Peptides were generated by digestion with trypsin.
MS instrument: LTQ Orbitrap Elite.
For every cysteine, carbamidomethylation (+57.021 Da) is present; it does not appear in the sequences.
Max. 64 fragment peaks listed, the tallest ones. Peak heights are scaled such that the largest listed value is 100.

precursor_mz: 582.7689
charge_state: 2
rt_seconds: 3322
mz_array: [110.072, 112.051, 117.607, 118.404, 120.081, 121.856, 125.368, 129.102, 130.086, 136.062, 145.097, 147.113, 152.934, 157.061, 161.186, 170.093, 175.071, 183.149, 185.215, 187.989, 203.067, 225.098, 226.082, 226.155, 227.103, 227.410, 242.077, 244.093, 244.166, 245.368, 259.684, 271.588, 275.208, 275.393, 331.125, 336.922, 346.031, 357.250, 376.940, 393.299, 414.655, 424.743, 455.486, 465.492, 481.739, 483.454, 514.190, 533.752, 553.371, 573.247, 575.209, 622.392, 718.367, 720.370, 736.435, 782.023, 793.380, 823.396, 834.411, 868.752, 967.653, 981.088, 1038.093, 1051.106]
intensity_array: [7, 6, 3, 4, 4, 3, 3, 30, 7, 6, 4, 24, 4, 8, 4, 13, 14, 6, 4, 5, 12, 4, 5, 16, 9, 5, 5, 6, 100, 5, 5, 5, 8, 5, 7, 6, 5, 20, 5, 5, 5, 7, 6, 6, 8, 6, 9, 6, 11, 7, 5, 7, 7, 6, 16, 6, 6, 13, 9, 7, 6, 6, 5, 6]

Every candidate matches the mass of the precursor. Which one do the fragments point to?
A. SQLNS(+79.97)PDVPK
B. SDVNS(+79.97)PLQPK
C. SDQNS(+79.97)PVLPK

C, SDQNS(+79.97)PVLPK.

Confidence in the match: 0.99
Interpreted peaks: 147.113 = y1 +K | 244.166 = y2 +P | 357.250 = y3 +L | 553.371 = y5 +PV | 720.370 = y6 +S(+79.97) | 834.411 = y7 +N | 481.739 = y8^2 +Q | 203.067 = b2 +SD | 331.125 = b3 +Q | 129.102 = y1-18 | 130.086 = y1-17 | 226.155 = y2-18 | 622.392 = y6-98 | 736.435 = y7-98 | 514.190 = b5-98 | 823.396 = b8-98 | 175.071 = a2 | 244.093 = DQ internal